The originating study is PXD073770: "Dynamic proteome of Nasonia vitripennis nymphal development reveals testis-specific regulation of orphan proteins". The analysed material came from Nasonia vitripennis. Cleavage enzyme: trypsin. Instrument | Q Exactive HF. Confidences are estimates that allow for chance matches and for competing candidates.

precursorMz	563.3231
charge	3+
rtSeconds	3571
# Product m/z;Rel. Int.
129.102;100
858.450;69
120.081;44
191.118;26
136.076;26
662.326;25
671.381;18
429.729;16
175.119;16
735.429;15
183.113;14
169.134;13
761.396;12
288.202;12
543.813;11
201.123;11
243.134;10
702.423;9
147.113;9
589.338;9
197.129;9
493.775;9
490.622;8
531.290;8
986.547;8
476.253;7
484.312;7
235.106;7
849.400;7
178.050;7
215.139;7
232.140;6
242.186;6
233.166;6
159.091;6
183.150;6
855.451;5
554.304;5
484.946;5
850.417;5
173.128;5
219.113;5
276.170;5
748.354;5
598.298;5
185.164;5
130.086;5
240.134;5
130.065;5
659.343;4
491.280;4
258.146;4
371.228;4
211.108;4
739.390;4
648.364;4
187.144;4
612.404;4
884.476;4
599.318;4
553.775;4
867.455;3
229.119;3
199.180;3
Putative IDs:
- AFKELIKPVMNELR (very high)
Formula: C77H130N20O20S; Calculated monoisotopic mass: 1686.9491 Da; Bond coverage: 11 of 13; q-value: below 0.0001; Source protein: Apolipophorins (100120378, A0A7M7G5E8); Organism: Nasonia vitripennis; Observed mass: 1686.947 Da; Order not fixed by the main ion series: A1-F2, N11-E12
Fragment ions: immonium F (120.081) | internal PV-CO (169.134) | y1 (175.119) | a2 (191.118) | internal PV (197.129) | internal EL-CO (215.139) | b2 (219.113) | internal KE-H2O (240.134) | internal IK (242.186) | internal EL (243.134) | internal KE (258.146) | internal FK (276.170) | y2 (288.202) | internal KEL (371.228) | y7(2+) (429.729) | b4 (476.253) | internal KELI (484.312) | y12(3+) (490.622) | y8(2+) (493.775) | y4 (531.290) | b5 (589.338) | y5 (662.326) | y11(2+) (671.381) | b6 (702.423) | y12(2+) (735.429) | y6 (761.396) | y7 (858.450) | y8 (986.547)